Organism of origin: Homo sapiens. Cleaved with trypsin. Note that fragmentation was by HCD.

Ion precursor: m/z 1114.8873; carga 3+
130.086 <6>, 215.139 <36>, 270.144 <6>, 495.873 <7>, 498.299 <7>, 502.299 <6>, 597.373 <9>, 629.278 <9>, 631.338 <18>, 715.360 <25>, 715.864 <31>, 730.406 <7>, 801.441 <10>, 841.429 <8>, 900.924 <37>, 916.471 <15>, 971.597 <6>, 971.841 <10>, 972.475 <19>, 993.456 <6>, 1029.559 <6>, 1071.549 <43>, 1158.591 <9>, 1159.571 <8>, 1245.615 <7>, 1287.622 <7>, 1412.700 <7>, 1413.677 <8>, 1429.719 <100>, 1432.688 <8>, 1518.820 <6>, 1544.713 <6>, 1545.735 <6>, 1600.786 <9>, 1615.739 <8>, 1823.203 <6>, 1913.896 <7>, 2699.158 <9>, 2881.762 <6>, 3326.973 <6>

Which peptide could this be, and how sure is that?
REVLVEDMVSQEEAQGLPSSELDAVENQLK
Estimated confidence: 0.99

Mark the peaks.
502.299 [y4]; 631.338 [y5]; 730.406 [y6]; 801.441 [y7]; 916.471 [y8]; 1029.559 [y9]; 1245.615 [y11]; 1429.719 [y13]; 715.360 [y13++]; 498.299 [b4]; 597.373 [b5]; 841.429 [b7]; 972.475 [b8]; 1071.549 [b9]; 1158.591 [b10]; 1544.713 [b13]; 1615.739 [b14]; 900.924 [b16++]; 1913.896 [b17]; 130.086 [y1-NH3]; 1412.700 [y13-NH3]; 629.278 [internal PSSELD]; 715.864 [y13++ isotope]

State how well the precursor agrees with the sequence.
The error is +3.1 ppm, given a calculated m/z of 1114.8838.

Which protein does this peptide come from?
Zinc finger protein 24 (ZNF24, P17028), residues 148 to 177.

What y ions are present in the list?
y4, y5, y6, y7, y8, y9, y11 and y13.